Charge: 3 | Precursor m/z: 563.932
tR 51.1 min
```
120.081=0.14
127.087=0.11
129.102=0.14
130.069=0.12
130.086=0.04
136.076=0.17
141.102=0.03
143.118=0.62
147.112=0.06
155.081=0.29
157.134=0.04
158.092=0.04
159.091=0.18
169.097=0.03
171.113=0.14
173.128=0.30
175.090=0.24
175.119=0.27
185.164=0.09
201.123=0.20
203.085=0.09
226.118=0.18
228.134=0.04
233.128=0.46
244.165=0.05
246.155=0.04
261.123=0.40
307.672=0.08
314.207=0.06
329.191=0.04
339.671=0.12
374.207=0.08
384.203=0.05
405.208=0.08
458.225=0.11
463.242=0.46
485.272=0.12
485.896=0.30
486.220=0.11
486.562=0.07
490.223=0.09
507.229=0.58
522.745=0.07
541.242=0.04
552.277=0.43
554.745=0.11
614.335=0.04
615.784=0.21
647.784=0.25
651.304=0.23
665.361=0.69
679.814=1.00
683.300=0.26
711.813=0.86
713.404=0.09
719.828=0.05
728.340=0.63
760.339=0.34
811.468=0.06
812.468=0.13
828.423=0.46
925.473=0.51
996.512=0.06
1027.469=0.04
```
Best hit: GLPGAWEWDREM[+15.9949]AR
Reliability: very strong
Elemental formula: C74H108N22O22S; Monoisotopic mass: 1688.7729 Da; Share of listed intensity explained: 49%; Residues the ladder does not order: G1-L2, W8-D9, R10-M12
Assignments: {"y11-CH4SO²⁺": 679.814, "y11²⁺": 711.813, "y12-CH4SO²⁺": 728.340, "a2": 143.118, "y12³⁺": 507.229, "y12²⁺": 760.339, "y1": 175.119, "y10²⁺": 683.300, "y9²⁺": 647.784, "y10-CH4SO²⁺": 651.304, "y9-CH4SO²⁺": 615.784, "imm(W)": 159.091, "int PGA": 226.118, "b2": 171.113, "y5²⁺": 339.671, "y8²⁺": 554.745, "y7-CH4SO²⁺": 458.225, "y7²⁺": 490.223, "y5-CH4SO²⁺": 307.672, "y8-CH4SO²⁺": 522.745, "y5-CH4SO": 614.335, "int PGAWE": 541.242, "y3-CH4SO": 329.191, "y2": 246.155, "y1-NH3": 158.092}

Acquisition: The origin of the sample is Moorella thermoacetica ATCC 39073. Digestion of the proteins employed trypsin. The spectra come from Exactive Plus, and fragmentation was by HCD.